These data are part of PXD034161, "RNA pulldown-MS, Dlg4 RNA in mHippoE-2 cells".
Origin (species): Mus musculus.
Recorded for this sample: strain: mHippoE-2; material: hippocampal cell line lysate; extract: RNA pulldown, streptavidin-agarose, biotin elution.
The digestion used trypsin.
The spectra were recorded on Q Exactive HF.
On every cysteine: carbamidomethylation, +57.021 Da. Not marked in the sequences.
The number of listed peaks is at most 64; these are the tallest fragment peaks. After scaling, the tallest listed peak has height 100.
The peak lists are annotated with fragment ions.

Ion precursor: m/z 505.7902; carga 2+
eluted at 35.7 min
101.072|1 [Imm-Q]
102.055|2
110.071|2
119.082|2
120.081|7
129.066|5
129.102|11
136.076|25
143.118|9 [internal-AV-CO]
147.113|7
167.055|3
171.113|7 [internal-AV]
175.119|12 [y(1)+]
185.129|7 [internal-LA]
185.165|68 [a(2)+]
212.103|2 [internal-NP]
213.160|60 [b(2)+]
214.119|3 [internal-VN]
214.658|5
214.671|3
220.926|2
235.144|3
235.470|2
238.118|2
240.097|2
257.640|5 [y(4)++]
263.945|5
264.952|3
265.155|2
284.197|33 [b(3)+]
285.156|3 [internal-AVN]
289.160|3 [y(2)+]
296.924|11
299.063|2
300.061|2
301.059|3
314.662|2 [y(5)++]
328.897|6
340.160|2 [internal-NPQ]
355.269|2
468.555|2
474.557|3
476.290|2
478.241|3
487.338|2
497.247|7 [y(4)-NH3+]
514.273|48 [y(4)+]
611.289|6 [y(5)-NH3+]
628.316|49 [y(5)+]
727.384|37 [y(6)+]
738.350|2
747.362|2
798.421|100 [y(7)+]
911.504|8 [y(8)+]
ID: VLAVNPQNR
Probability: 99%
Competing matches: none
Mods: none
Calculated mass: 1009.5669 Da
Precursor error: -1.0 ppm
Intensity explained: 78%
Backbone bonds with an ion: 7 of 8
From protein: Peptidyl-prolyl cis-trans isomerase FKBP5 (Fkbp5, Q64378)
Measured neutral mass: 1009.566 Da
Order not shown by the fragments: P6-Q7